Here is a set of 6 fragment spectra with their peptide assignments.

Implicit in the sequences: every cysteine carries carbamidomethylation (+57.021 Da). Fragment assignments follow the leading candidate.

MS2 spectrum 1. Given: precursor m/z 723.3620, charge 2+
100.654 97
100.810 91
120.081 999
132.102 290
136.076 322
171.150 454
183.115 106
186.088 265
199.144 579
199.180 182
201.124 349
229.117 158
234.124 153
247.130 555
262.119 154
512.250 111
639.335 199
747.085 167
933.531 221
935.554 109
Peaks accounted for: 132.102 is y1+; 247.130 is y2+; 199.144 is b2+; 639.335 is b6+; 229.117 is y2-H2O+; 171.150 is a2+; 186.088 is AN internal; 234.124 is NF-CO internal; 262.119 is NF internal; 120.081 is Imm-F
Potential peptides:
- VVLDDPLANFDDL	0.90
Precursor mass error: +0.6 ppm
Bonds covered: 4 of 12
Protein match: Eukaryotic translation initiation factor 1A, putative (Tb08.11J15.1060, Q57YI9)
Taxon: Trypanosoma brucei

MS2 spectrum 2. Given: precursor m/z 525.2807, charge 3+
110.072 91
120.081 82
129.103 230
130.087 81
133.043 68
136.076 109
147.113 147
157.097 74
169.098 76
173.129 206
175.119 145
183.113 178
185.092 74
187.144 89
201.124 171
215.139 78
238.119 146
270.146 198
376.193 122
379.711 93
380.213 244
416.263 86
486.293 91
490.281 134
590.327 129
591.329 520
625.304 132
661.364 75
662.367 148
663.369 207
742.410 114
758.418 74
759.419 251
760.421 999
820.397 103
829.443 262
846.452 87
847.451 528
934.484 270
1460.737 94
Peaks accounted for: 147.113 is y1+; 486.293 is y4+; 1460.737 is y12+; 215.139 is b2+; 129.103 is y1-H2O+; 130.087 is y1-NH3+; 187.144 is a2+; 133.043 is Imm-C(cam)
Potential peptides:
- LTNECLQTKPLEK	0.90
Precursor mass error: +1.3 ppm
Bonds covered: 4 of 12
Protein match: Paraflagellar rod protein, putative (Tb07.21H15.470, Q57XR7)
Taxon: Trypanosoma brucei

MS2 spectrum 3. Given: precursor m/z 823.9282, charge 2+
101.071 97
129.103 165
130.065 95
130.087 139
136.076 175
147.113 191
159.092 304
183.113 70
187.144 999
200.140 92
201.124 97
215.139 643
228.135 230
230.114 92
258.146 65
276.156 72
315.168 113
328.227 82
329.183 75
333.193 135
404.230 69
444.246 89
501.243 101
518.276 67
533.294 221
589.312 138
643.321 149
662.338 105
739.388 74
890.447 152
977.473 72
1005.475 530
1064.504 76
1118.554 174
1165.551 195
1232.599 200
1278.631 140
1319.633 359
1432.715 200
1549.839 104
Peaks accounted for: 147.113 is y1+; 276.156 is y2+; 533.294 is y5+; 662.338 is y6+; 890.447 is y8+; 1005.475 is y9+; 1118.554 is y10+; 1232.599 is y11+; 1319.633 is y12+; 1432.715 is y13+; 215.139 is b2+; 328.227 is b3+; 129.103 is y1-H2O+; 130.087 is y1-NH3+; 258.146 is y2-H2O+; 187.144 is a2+; 183.113 is LS-H2O internal; 200.140 is NI-CO internal; 201.124 is LS internal; 228.135 is NI internal; 315.168 is LSN internal
Potential peptides:
- TILSNIDDLEGSIEK	0.99
Precursor mass error: +0.5 ppm
Bonds covered: 10 of 14
Protein match: Transmembrane 9 superfamily member (Tb03.26J7.350, Q580M3)
Taxon: Trypanosoma brucei

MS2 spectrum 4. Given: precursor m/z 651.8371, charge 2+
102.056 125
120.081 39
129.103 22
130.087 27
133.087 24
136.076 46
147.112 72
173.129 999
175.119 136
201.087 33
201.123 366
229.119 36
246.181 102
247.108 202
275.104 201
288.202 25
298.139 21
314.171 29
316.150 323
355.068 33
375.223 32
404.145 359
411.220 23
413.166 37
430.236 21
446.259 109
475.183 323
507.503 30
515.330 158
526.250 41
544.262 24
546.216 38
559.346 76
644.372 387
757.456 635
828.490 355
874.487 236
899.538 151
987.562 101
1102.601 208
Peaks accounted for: 175.119 is y1+; 288.202 is y2+; 515.330 is y4+; 644.372 is y5+; 757.456 is y6+; 828.490 is y7+; 899.538 is y8+; 275.104 is b2+; 404.145 is b3+; 475.183 is b4+; 546.216 is b5+; 247.108 is a2+; 201.087 is EA internal; 314.171 is ALE internal; 102.056 is Imm-E; 136.076 is Imm-Y
Potential peptides:
- (pyro)-QYEAALENIIR	0.99
Precursor mass error: -1.5 ppm
Bonds covered: 8 of 10
Protein match: Flagellar attachment zone protein 1 conserved domain-containing protein (Tb04.29M18.730, Q583I7)
Taxon: Trypanosoma brucei

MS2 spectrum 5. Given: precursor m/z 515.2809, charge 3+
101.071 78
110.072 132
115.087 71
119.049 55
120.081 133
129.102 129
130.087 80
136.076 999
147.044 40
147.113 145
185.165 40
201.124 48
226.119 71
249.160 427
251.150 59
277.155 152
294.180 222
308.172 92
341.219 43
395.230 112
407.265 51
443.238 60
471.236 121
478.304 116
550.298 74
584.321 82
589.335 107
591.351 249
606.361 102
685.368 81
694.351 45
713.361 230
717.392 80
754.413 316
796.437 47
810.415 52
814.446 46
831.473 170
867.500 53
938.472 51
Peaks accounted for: 147.113 is y1+; 294.180 is y2+; 407.265 is y3+; 478.304 is y4+; 606.361 is y5+; 831.473 is y7+; 471.236 is b4+; 584.321 is b5+; 713.361 is b6+; 810.415 is b7+; 938.472 is b8+; 129.102 is y1-H2O+; 130.087 is y1-NH3+; 277.155 is y2-NH3+; 589.335 is y5-NH3+; 717.392 is y6-NH3+; 814.446 is y7-NH3+; 443.238 is a4+; 685.368 is a6+; 226.119 is PQ internal; 251.150 is IH internal; 308.172 is GIH internal; 101.071 is Imm-Q; 110.072 is Imm-H; 120.081 is Imm-F; 136.076 is Imm-Y
Potential peptides:
- YGIHIEPQQALFK	0.99
Precursor mass error: +0.9 ppm
Bonds covered: 9 of 12
Protein match: Argonaute-like protein (Tb10.406.0020, Q389P5)
Taxon: Trypanosoma brucei

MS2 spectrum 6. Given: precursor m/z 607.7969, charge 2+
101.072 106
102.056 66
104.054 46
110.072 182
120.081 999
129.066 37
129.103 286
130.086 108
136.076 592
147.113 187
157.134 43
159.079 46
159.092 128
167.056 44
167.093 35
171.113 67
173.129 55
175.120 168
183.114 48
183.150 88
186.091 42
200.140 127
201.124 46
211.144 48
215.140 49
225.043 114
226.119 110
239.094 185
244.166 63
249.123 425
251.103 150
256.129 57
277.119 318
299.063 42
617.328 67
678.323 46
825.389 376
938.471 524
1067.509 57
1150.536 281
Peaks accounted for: 678.323 is y5+; 825.389 is y6+; 938.471 is y7+; 1067.509 is y8+; 277.119 is b2+; 249.123 is a2+; 226.119 is PQ internal; 101.072 is Imm-Q; 102.056 is Imm-E; 120.081 is Imm-F; 136.076 is Imm-Y
Potential peptides:
- FEIFRPQYD	0.95
Precursor mass error: +2.0 ppm
Bonds covered: 4 of 8
Protein match: Serine/threonine-protein phosphatase (Tb04.26G5.380, Q585J4)
Taxon: Trypanosoma brucei

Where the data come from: The origin of the sample is Trypanosoma brucei. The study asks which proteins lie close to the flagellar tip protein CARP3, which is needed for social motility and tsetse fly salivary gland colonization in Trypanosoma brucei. The peptides come from proteins digested with trypsin. Note that the instrument was Q Exactive. Where isotope peaks gave a fragment's charge, it was converted to its singly charged m/z.